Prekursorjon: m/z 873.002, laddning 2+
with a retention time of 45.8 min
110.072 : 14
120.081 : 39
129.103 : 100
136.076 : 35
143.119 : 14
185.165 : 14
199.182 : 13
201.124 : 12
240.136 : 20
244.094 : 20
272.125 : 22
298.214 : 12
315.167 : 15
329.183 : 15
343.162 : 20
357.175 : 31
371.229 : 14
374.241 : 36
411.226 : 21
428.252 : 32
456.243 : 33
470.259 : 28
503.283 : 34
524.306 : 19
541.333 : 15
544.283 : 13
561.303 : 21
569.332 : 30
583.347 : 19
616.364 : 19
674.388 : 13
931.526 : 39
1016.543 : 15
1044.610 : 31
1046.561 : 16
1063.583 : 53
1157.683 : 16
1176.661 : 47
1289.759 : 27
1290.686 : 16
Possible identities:
* VGDALLLGNYLIEKIN (confidence 0.99)
PTMs: none | Elemental formula: C80H133N19O24 | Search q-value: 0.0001 | Protein: Carbamoyltransferase (MMP0649, Q6LZH9) | Stretches of unproven order: V1-D3, G8-Y10, K14-N16
Labelled peaks: 129.103: a2; 1063.583: y9; 1176.661: y10; 374.241: y3; 136.076: imm Y; 503.283: y4; 456.243: b5; 428.252: a5; 357.175: internal-GDAL; 569.332: b6; 1289.759: y11; 272.125: b3; 244.094: internal-GDA; 343.162: b4; 616.364: y5; 1046.561: y9-17; 541.333: a6; 315.167: a4; 1016.543: b10; 371.229: internal-IEK; 298.214: internal-ALL

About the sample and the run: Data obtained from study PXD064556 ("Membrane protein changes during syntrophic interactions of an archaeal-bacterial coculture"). The study's record names Nitratidesulfovibrio vulgaris str. Hildenborough and Methanococcus maripaludis S2. Sample conditions: treatment: monoculture; material: whole cells; medium: CCMA medium, anaerobic, 37 °C; time: stationary phase. Digestion: trypsin. Instrument used: Orbitrap Exploris 480. Fragmentation used: HCD.